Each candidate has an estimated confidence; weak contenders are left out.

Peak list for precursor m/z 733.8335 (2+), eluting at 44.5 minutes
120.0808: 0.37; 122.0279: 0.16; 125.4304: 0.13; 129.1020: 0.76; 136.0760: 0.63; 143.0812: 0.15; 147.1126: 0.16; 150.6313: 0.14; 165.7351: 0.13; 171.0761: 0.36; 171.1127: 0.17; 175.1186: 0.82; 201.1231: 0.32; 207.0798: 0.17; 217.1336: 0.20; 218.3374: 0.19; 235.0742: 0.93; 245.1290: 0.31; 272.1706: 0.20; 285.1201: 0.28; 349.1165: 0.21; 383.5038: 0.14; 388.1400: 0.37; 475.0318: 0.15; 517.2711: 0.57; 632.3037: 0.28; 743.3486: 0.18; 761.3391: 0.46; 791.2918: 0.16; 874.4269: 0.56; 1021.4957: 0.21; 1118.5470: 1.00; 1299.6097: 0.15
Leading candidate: M[+15.9949]SNPFLEDNVER
Confidence: 0.99
Modifications: oxidation on M1 | Cleavages seen: 8 of 11 | Observed mass: 1465.652 Da | Order taken from the database: M1-S2, N9-E11
Fragment assignments: 175.12 is y1, 517.27 is y4, 632.30 is y5, 761.34 is y6, 874.43 is y7, 1021.50 is y8, 1118.55 is y9, 235.07 is b2, 349.12 is b3, 171.08 is b2-CH4SO, 285.12 is b3-CH4SO, 207.08 is a2, 217.13 is internal-PF-CO, 245.13 is internal-PF, 120.08 is imm(F)

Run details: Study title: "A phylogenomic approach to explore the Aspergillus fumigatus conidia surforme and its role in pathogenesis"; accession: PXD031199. The sample: material: conidial surface peptides (trypsin shaving); medium: potato dextrose agar. enzyme=trypsin. Source instrument: Q Exactive HF.